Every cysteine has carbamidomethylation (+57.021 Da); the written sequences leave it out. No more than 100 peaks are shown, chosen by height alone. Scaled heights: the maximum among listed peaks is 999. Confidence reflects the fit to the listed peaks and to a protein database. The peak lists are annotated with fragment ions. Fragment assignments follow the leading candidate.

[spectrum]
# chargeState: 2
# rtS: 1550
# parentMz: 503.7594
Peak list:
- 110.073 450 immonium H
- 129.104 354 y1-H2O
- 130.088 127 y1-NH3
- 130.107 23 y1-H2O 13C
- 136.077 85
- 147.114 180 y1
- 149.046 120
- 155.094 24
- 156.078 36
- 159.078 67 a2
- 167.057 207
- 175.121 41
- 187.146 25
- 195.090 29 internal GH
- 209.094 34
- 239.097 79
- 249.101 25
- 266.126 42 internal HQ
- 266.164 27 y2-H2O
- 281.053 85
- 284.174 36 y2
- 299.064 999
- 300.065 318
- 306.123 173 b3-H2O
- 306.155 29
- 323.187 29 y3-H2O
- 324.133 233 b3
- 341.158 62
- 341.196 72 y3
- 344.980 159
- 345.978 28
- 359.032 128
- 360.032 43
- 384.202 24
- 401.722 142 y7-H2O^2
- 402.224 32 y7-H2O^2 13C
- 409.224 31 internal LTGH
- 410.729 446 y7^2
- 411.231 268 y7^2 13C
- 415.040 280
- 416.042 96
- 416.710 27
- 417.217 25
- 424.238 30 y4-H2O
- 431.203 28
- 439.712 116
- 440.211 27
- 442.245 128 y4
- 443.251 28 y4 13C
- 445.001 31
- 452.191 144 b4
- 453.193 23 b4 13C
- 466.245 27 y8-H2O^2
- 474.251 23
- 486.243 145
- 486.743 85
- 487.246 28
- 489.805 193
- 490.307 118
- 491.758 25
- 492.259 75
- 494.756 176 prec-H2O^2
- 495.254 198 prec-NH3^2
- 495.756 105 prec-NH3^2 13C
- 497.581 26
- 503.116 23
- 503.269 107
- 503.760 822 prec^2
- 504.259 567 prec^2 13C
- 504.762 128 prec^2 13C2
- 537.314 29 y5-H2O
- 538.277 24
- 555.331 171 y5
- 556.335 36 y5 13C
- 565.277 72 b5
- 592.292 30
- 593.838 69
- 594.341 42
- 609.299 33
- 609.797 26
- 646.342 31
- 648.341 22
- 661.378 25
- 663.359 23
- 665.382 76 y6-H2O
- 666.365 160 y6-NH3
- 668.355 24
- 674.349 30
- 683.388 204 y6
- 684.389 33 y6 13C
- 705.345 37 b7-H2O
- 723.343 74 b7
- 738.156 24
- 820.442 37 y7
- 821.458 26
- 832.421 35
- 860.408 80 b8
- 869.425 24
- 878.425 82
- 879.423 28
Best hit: GEHQLTGHK (confidence 99%)
Matched intensity: 57%; Backbone bonds with an ion: 7 of 8; Protein match: 5'-AMP-activated protein kinase catalytic subunit alpha-2 (PRKAA2, P54646); Precursor neutral mass: 1005.504 Da

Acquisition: The sample comes from Homo sapiens. Fragmentation type: HCD.